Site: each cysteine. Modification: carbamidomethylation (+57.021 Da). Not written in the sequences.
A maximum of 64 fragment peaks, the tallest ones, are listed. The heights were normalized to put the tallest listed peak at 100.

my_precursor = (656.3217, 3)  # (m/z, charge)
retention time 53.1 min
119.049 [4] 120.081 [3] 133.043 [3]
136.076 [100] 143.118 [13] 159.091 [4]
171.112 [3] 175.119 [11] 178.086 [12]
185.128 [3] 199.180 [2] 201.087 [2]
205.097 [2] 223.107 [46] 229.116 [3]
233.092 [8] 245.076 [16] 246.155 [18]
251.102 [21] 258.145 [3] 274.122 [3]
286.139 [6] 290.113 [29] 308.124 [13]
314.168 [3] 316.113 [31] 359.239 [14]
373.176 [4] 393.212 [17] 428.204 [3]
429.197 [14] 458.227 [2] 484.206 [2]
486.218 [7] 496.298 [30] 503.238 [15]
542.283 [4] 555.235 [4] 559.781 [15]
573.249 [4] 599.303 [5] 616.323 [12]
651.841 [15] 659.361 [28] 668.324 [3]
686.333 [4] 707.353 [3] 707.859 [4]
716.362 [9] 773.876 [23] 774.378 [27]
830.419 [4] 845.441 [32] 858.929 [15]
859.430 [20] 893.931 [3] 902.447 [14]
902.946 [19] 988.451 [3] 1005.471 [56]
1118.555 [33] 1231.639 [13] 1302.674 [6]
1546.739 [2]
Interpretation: YSGIDEALLCWYHIAR
Reliability: 99%
Next best: none close
Formula: C90H131N23O25S | Theoretical neutral mass: 1965.9407 Da | Matched intensity: 91% | Residues whose order the peaks leave open: none
Ion assignments:
119.049 [4] [?] 120.081 [3] [?] 133.043 [3] [immonium C(cam)]
136.076 [100] [immonium Y] 143.118 [13] [internal GI-CO] 159.091 [4] [immonium W]
171.112 [3] [internal GI] 175.119 [11] [y1] 178.086 [12] [?]
185.128 [3] [internal AL] 199.180 [2] [?] 201.087 [2] [internal EA]
205.097 [2] [?] 223.107 [46] [a2] 229.116 [3] [internal ID]
233.092 [8] [b2-H2O] 245.076 [16] [internal DE] 246.155 [18] [y2]
251.102 [21] [b2] 258.145 [3] [internal SGI] 274.122 [3] [internal LC]
286.139 [6] [internal GID] 290.113 [29] [b3-H2O] 308.124 [13] [b3]
314.168 [3] [internal EAL] 316.113 [31] [internal DEA] 359.239 [14] [y3]
373.176 [4] [internal SGID] 393.212 [17] [?] 428.204 [3] [?]
429.197 [14] [internal IDEA] 458.227 [2] [?] 484.206 [2] [?]
486.218 [7] [?] 496.298 [30] [y4] 503.238 [15] [y7++]
542.283 [4] [?] 555.235 [4] [?] 559.781 [15] [y8++]
573.249 [4] [?] 599.303 [5] [?] 616.323 [12] [y9++]
651.841 [15] [y10++] 659.361 [28] [y5] 668.324 [3] [?]
686.333 [4] [?] 707.353 [3] [y11-H2O++] 707.859 [4] [y11-H2O++ isotope]
716.362 [9] [y11++] 773.876 [23] [y12++] 774.378 [27] [y12++ isotope]
830.419 [4] [y13++] 845.441 [32] [y6] 858.929 [15] [y14++]
859.430 [20] [y14++ isotope] 893.931 [3] [y15-NH3++] 902.447 [14] [y15++]
902.946 [19] [y15++ isotope] 988.451 [3] [y7-NH3] 1005.471 [56] [y7]
1118.555 [33] [y8] 1231.639 [13] [y9] 1302.674 [6] [y10]
1546.739 [2] [y12]

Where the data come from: Measured on Orbitrap Fusion ETD (HCD). Sample: chemically synthesised peptides.